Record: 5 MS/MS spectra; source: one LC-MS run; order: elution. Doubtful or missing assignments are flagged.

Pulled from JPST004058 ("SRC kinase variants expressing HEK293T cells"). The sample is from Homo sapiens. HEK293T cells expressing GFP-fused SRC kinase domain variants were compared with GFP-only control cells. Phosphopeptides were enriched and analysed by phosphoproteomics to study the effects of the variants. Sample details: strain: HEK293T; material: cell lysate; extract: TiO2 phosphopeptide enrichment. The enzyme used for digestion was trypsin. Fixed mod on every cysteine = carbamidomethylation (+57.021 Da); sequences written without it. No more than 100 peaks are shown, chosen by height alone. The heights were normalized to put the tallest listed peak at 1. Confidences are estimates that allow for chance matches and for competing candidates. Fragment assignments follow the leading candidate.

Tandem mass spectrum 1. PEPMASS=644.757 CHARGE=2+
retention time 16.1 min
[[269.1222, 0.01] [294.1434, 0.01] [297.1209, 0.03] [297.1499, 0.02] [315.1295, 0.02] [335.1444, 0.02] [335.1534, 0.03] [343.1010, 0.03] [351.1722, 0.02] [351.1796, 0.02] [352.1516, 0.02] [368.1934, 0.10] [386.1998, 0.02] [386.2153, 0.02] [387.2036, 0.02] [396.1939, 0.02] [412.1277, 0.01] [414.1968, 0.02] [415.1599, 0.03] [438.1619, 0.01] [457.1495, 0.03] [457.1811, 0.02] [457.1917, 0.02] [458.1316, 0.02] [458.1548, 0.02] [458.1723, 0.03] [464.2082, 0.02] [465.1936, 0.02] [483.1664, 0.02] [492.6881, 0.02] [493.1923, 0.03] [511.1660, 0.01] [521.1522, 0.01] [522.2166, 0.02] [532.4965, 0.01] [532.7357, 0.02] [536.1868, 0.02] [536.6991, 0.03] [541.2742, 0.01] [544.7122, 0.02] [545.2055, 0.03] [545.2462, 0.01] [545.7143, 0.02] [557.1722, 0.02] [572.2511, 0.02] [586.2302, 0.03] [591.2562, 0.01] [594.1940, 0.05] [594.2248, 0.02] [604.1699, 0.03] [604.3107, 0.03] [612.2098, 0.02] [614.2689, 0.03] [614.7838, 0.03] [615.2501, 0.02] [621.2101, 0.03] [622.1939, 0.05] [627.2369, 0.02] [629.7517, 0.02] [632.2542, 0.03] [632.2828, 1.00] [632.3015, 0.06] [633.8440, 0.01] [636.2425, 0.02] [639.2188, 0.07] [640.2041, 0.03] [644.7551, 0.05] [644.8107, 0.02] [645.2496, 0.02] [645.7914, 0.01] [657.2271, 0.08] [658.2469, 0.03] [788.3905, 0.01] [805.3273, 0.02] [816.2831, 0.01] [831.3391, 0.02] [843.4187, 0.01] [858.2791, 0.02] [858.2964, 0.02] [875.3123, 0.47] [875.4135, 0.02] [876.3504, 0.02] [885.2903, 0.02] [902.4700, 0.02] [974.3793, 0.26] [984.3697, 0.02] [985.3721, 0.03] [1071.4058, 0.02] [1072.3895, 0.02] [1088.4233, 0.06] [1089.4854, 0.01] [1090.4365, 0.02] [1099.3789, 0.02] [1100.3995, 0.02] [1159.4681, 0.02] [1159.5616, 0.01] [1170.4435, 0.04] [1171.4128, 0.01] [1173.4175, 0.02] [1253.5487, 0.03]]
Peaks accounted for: y2 (335.15), y5 (632.28), y6 (875.31), y6²⁺ (438.16), y7 (974.38), y8 (1088.42), y8²⁺ (544.71), y9 (1159.47), b3 (315.13), b4 (414.20), b5 (657.23), y5-H2O (614.27), y5-NH3 (615.25), y6-NH3 (858.28), y8-NH3 (1071.41), b3-H2O (297.12), b5-H2O (639.22), b5-NH3 (640.20), p-NH3²⁺ (636.24), p²⁺ (644.76), Y(ph)PA internal (412.13), NVY(ph) internal (457.15), PAEC internal (458.17)
ID: EANVY(ph)PAECR
Probability correct: 0.99
PTMs: phosphorylation on Y5 | Backbone bonds with an ion: 6 of 9 | Protein match: DNA-directed RNA polymerase I subunit RPA2 (POLR1B, Q9H9Y6) | Residues: 95-104

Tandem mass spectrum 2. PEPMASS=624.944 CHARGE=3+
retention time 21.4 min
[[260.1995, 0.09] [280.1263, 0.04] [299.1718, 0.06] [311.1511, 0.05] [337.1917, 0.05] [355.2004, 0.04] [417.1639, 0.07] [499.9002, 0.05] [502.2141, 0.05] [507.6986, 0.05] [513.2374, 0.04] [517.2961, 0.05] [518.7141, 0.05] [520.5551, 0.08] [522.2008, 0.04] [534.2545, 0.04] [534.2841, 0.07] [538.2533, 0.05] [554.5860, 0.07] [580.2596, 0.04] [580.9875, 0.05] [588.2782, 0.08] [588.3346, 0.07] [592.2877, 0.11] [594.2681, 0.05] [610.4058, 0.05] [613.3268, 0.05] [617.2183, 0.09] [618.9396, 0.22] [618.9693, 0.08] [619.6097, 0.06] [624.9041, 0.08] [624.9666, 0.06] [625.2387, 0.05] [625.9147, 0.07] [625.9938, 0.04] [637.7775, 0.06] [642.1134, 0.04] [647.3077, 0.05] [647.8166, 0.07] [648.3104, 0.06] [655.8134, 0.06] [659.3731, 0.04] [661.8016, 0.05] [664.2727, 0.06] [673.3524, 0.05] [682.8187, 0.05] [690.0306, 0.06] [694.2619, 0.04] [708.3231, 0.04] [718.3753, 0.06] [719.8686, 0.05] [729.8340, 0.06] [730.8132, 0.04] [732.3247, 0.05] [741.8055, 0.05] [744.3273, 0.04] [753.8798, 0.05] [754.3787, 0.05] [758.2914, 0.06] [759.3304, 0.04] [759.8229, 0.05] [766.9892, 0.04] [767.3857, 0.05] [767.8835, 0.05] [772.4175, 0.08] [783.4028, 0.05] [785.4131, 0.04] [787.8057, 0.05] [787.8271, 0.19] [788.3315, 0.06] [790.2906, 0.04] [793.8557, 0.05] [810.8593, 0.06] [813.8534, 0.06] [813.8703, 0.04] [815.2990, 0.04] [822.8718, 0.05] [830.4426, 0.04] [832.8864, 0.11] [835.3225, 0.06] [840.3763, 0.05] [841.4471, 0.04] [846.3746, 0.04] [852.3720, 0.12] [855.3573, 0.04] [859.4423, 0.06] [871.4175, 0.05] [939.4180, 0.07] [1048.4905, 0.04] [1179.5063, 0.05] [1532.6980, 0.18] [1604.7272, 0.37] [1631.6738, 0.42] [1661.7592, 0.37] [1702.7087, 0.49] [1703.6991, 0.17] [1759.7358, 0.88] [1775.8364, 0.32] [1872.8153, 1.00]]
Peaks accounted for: y2 (260.20), y4 (517.30), y5 (588.33), y7 (772.42), y8 (939.42), y9²⁺ (534.25), y11²⁺ (647.31), y12²⁺ (730.81), y13²⁺ (759.33), y14²⁺ (787.83), y15 (1631.67), y16 (1702.71), y17 (1759.74), b4 (299.17), y8-H3PO4 (841.45), y16-H3PO4 (1604.73), y17-H3PO4 (1661.76), b9-H3PO4 (708.32), b11-H3PO4²⁺ (502.21), b13-H3PO4²⁺ (594.27), b17-NH3²⁺ (855.36), p-H3PO4³⁺ (592.29), p-H2O³⁺ (618.94), p (1872.82), PEK internal (355.20), y14²⁺ M+1 (788.33), y16 M+1 (1703.70)
ID: LGAGGGS(ph)PEKS(ph)PSAQELK
Probability correct: 0.95
Also possible: LGAGGGS(ph)PEKSPS(ph)AQELK, 0.05
PTMs: phosphorylation on S7 and phosphorylation on S11 | Backbone bonds with an ion: 13 of 17 | Protein match: E3 ubiquitin-protein ligase CHIP (STUB1, Q9UNE7) | Residues: 13-30

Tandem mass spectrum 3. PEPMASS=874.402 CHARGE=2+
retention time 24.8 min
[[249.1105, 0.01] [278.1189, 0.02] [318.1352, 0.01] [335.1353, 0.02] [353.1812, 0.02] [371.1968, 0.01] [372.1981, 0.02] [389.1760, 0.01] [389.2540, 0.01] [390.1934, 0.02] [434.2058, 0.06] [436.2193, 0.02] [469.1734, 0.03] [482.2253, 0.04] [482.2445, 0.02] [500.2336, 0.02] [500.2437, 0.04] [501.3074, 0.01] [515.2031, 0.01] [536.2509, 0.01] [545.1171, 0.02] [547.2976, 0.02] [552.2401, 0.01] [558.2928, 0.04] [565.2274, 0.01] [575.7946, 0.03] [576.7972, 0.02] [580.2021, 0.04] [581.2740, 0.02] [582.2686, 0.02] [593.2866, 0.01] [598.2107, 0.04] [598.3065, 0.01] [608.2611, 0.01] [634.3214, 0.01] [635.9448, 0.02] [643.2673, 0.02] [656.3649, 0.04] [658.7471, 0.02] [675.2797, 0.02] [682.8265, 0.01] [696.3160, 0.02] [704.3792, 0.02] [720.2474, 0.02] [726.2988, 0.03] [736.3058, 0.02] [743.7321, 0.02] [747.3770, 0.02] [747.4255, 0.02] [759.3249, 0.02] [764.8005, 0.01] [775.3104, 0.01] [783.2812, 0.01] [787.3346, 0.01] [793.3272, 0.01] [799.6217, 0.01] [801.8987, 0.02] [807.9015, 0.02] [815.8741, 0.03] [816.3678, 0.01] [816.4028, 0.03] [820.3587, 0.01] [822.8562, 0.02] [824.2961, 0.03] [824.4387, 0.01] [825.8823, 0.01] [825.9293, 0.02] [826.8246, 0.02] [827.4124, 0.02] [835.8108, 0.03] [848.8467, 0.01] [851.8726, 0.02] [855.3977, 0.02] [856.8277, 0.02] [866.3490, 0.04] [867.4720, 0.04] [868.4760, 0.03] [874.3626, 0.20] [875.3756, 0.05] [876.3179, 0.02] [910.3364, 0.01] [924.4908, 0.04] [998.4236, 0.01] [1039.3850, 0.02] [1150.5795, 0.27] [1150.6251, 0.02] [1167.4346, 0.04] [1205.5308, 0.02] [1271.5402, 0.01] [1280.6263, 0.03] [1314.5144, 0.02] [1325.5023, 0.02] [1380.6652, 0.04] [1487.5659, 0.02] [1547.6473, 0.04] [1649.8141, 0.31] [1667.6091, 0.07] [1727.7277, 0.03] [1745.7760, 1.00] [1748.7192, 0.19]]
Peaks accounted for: y6 (656.36), y8 (867.47), y9 (924.49), y11 (1150.58), y11²⁺ (575.79), y13 (1380.67), y14²⁺ (747.38), b4 (469.17), b5 (598.21), b7 (824.30), b4-H3PO4 (371.20), b5-H3PO4 (500.23), b5-H2O (580.20), y8 M+1 (868.48)
ID: S(ph)SITEPEGPNGPNIQK
Probability correct: 0.60
Also possible: SS(ph)ITEPEGPNGPNIQK, 0.25
Protein match: Apoptosis-stimulating of p53 protein 2 (TP53BP2, Q13625) | Residues: 736-751

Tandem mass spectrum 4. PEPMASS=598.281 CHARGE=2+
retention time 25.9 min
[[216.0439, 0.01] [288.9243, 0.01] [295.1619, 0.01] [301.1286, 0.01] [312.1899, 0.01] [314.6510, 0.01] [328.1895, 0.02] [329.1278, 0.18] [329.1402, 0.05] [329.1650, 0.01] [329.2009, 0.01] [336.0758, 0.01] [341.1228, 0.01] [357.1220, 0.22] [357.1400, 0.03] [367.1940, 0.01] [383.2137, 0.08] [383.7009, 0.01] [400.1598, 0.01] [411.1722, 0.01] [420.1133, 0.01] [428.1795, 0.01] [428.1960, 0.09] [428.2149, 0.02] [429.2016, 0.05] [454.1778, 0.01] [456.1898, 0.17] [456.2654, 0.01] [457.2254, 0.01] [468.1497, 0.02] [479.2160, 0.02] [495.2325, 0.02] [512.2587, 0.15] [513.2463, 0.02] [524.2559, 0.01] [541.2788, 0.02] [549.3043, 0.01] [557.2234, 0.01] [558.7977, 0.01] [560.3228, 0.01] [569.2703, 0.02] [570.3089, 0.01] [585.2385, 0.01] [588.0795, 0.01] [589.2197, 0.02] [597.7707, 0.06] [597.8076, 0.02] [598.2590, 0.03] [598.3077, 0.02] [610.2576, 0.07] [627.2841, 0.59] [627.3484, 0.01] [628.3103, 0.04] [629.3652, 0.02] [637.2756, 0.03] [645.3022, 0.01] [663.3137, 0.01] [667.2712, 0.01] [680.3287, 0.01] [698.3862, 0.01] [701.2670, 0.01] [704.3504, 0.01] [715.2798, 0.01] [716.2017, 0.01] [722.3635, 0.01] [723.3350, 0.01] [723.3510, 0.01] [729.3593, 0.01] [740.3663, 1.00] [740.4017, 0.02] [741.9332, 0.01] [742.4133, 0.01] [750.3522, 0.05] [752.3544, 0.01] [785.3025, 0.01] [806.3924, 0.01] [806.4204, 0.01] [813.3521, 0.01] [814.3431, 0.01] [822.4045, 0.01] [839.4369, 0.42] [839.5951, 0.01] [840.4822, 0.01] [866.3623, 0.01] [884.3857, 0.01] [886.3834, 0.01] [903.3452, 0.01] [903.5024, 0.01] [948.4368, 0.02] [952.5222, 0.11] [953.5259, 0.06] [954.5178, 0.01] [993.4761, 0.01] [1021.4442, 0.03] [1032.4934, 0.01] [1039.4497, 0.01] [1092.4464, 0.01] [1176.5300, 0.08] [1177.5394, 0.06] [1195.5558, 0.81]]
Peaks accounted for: y3 (383.21), y4 (512.26), y5 (627.28), y6 (740.37), y7 (839.44), y8 (952.52), b2 (357.12), b3 (456.19), b4 (569.27), b6 (813.35), b7 (884.39), b8 (1021.44), y4-NH3 (495.23), y5-NH3 (610.26), y6-H2O (722.36), y6-NH3 (723.34), y7-NH3 (822.40), b7-H2O (866.36), a1 (216.04), a2 (329.13), a3 (428.20), a4 (541.28), p (1195.56), VID internal (328.19), IDEA internal (429.20), y8 M+1 (953.53)
ID: Y(ph)LVIDEAHR
Probability correct: 0.99
PTMs: phosphorylation on Y1 | Backbone bonds with an ion: 8 of 8

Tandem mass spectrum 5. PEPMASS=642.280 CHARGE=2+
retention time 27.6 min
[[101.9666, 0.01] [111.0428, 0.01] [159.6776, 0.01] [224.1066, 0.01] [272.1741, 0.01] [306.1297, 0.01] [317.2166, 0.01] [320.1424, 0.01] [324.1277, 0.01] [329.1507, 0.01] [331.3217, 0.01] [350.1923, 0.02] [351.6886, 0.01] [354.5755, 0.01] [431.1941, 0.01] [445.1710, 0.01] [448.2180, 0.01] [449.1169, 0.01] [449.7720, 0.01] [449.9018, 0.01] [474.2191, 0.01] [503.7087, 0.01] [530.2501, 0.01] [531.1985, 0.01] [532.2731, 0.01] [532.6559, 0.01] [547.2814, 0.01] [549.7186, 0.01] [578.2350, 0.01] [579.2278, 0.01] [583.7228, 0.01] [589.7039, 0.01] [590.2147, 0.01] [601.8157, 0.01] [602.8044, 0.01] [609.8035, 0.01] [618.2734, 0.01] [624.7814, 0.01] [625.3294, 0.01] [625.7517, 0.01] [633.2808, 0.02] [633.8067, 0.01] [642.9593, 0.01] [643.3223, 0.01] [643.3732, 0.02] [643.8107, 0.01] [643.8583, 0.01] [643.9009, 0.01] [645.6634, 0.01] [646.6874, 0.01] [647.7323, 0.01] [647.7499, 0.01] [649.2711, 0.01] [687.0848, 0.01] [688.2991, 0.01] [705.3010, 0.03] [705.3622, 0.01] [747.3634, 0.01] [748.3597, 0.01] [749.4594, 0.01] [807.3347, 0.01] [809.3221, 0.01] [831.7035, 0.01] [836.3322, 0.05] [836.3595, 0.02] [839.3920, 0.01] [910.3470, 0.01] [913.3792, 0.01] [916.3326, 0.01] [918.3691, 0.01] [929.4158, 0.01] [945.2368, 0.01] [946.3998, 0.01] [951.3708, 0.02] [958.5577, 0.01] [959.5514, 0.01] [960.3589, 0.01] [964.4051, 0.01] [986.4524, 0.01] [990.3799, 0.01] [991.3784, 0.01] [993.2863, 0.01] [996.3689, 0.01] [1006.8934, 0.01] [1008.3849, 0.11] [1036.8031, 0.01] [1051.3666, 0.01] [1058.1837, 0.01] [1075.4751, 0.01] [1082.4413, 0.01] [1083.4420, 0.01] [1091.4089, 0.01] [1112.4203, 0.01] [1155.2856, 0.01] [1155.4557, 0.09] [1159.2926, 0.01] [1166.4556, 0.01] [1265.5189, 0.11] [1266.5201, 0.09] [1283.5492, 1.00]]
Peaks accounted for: y4 (618.27), y5 (705.30), y6 (836.33), y7 (951.37), y8 (1008.38), y9 (1155.46), y9²⁺ (578.24), b4 (448.22), b8 (996.37), y8-H2O (990.38), b4-NH3 (431.19), b6-NH3 (649.27), p-H2O²⁺ (633.28), p (1283.55), y8-H2O M+1 (991.38)
ID: KFGDMSY(ph)SIR
Probability correct: 0.98
PTMs: phosphorylation on Y7 | Backbone bonds with an ion: 7 of 9 | Protein match: Tumor protein D53 (TPD52L1, Q16890) | Residues: 124-133